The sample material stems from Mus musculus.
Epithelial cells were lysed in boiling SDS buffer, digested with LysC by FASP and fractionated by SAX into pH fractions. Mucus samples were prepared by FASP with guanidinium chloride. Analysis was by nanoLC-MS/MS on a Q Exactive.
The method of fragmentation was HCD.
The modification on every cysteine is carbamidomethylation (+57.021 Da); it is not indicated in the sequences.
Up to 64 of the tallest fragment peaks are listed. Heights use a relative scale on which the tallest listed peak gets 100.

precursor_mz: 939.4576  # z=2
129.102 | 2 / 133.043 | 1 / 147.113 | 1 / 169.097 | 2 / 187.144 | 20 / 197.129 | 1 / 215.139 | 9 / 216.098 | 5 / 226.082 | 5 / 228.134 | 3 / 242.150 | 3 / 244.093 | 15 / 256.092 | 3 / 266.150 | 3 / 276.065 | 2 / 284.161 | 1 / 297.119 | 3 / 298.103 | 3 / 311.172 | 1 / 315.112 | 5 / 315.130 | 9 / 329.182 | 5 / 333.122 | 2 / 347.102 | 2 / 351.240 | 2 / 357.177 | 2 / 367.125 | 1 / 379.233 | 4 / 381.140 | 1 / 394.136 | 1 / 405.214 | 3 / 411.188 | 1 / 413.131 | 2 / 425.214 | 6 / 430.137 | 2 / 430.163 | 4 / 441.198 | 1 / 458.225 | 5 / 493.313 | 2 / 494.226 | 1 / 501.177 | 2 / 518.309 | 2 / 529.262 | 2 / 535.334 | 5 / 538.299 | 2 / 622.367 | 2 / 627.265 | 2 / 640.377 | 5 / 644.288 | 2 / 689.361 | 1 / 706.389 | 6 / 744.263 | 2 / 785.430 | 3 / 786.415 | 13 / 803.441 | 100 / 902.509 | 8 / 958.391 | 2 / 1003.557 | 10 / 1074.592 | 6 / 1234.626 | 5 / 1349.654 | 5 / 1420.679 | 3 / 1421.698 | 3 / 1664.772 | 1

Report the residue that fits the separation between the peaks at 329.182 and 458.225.
The step is 129.043; glutamate (E) has residue mass 129.043 and matches it.

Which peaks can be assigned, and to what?
C(cam) immonium (133.043) | int. PA (169.097) | a2 (187.144) | b2-H2O (197.129) | b2 (215.139) | int. NE-CO (216.098) | int. NE-H2O (226.082) | int. LN (228.134) | int. NE (244.093) | int. PPA (266.150) | int. DC (276.065) | int. NEA-H2O (297.119) | b3-H2O (311.172) | int. CAT-H2O (315.112) | int. NEA (315.130) | b3 (329.182) | int. CAT (333.122) | int. ADC (347.102) | int. LNE (357.177) | int. PPAI (379.233) | y3 (425.214) | b4-NH3 (441.198) | b4 (458.225) | b5 (529.262) | int. PPAIR (535.334) | y4 (538.299) | int. PPAIRS (622.367) | b6-NH3 (627.265) | b6 (644.288) | y6-NH3 (689.361) | y6 (706.389) | y7-H2O (785.430) | y7-NH3 (786.415) | y7 (803.441) | y8 (902.509) | b9-H2O (958.391) | y9 (1003.557) | y10 (1074.592) | y11 (1234.626) | y12 (1349.654) | y13 (1420.679)

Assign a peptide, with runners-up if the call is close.
TLNEADCATVPPAIRSY
Certainty: 0.99

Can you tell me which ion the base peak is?
That peak, m/z 803.441, is y7: the last 7 residues (PPAIRSY), charge 1+.